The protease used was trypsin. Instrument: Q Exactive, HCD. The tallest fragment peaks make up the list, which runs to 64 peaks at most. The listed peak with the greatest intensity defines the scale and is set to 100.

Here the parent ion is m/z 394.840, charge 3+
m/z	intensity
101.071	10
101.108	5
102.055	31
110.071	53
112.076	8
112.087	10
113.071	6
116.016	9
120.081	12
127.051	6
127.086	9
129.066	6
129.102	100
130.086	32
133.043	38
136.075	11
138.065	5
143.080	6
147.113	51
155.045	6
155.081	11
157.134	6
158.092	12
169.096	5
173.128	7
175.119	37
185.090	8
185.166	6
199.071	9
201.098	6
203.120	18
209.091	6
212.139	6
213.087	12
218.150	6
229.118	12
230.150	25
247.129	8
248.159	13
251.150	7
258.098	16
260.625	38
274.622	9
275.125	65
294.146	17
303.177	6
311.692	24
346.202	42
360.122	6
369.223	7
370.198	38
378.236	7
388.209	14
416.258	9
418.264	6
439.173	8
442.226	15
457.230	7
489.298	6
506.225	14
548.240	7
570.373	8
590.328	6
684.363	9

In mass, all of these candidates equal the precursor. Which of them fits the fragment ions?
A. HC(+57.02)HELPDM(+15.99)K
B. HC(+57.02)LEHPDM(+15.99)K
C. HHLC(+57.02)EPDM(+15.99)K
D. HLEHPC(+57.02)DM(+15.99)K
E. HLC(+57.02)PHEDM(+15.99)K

Option C: HHLC(+57.02)EPDM(+15.99)K. b and y ions matched in the spectrum: 3 for A, 3 for B, 8 for C, 3 for D and 3 for E.

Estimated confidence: very high, 99%
Ions assigned: y1+ at 147.113; y2+ at 294.146; y4+ at 506.225; b2+ at 275.125; b2++ at 138.065; b3+ at 388.209; b4+ at 548.240; b4++ at 274.622; y1-H2O+ at 129.102; y1-NH3+ at 130.086; y2-CH4SO+ at 230.150; y4-CH4SO+ at 442.226; b3-H2O+ at 370.198; a2+ at 247.129; int. PDM(+15.99) at 360.122; Imm-K at 101.108; Imm-E at 102.055; Imm-H at 110.071; Imm-C(cam) at 133.043